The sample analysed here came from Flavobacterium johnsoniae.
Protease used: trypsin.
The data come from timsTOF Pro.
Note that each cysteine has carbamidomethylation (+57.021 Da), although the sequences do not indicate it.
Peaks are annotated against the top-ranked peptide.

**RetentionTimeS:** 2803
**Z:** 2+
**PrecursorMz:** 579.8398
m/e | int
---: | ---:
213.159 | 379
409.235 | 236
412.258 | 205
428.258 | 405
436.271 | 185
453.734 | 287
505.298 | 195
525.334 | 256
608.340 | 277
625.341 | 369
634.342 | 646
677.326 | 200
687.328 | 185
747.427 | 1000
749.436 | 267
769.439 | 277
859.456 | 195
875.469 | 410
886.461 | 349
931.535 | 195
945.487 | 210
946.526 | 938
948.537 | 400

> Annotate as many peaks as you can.
505.298 -> y5, 634.342 -> y6 +E, 747.427 -> y7 +I, 875.469 -> y8 +Q, 946.526 -> y9 +A, 213.159 -> b2 +VL, 412.258 -> b4 +AQ, 525.334 -> b5 +I

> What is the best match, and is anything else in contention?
{"VLAQIEASSLK": "99%"}